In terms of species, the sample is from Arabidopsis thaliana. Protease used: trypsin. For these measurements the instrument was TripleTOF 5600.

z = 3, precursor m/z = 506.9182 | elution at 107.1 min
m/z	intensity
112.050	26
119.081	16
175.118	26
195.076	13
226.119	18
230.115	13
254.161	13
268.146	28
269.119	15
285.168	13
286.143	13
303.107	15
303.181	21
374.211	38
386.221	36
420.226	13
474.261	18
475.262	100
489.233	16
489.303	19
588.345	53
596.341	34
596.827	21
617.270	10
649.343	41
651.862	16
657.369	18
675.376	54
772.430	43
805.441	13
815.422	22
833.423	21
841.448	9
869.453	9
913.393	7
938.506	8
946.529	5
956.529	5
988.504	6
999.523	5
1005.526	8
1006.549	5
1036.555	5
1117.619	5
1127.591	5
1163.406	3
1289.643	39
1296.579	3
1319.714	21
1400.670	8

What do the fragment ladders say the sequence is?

The neutral mass calculated from the precursor m/z 506.9182 and charge 3+ is 1517.733 Da.

y series, reading in from the C-terminus, initial value water plus a proton (19.018):
y1 175.118: +156.100 = R
y2 303.181: +128.063 = Q
y3 374.211: +71.030 = A
y4 475.262: +101.051 = T
y5 588.345: +113.083 = L/I
y6 675.376: +87.031 = S
y7 772.430: +97.054 = P
y? 1289.643: +517.213 = a gap (residues unknown)
Beyond the last y ion, up to the whole peptide (MH+): 229.10 = perhaps Q + T (order unknown)

b series (read from the N-terminus; start 1.007, a proton):
b2 230.115: +229.108 = perhaps Q + T (order unknown)
b3 386.221: +156.106 = R

Between the cleavages of b 386.221 and y 772.430, by the precursor mass: 361.10 = a gap (residues unknown)

What the steps support is [gap 229.108]R[gap 361.10]PSLTAQR; they leave the rest open. Each L may be isoleucine.

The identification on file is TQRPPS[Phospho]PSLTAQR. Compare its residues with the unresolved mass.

229.108 Da is TQ, whose residues add up to 229.106.
361.10 Da is PPS[Phospho], whose residues add up to 361.104.
Total: 1517.735 Da calculated, 1517.733 Da from the precursor.

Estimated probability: 99%
Peak labels:
- y_1, 175.118
- b_2, 230.115
- internal RP, 254.161
- y_2-H2O, 285.168
- y_2, 303.181
- y_3, 374.211
- b_3, 386.221
- parent-H3PO4^3+, 474.261
- y_4, 475.262
- y_5, 588.345
- y_11-H3PO4^2+, 596.341
- b_6-H3PO4, 649.343
- y_6-H2O, 657.369
- y_6, 675.376
- y_7, 772.430
- b_8-H3PO4, 833.423
- y_8-H3PO4, 841.448
- b_8-H2O, 913.393
- y_9-H3PO4, 938.506
- y_11, 1289.643
- y_12-H3PO4, 1319.714
- y_12-NH3, 1400.670